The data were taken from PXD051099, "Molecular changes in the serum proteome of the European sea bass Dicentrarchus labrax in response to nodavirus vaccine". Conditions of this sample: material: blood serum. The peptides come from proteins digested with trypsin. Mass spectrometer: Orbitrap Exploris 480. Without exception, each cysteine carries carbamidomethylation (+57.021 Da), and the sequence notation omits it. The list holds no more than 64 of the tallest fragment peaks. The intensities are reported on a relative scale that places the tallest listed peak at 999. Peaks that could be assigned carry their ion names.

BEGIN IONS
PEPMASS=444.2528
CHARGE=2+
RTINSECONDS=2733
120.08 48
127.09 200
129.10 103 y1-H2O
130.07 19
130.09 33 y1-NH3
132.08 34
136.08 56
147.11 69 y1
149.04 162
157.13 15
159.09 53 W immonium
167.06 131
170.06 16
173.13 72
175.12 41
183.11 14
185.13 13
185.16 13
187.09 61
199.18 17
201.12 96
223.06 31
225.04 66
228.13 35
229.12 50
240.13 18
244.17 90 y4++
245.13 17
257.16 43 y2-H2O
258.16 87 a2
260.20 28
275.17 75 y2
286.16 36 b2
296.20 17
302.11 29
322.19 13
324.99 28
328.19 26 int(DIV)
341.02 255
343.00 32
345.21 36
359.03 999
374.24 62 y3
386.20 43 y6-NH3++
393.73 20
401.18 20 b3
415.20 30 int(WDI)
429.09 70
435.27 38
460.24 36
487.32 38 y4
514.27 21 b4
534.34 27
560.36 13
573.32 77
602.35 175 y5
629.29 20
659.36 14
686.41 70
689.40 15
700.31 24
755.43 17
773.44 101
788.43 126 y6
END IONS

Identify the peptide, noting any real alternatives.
{"VWDIVQK": "99%"}

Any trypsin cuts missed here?
Missed sites: 0.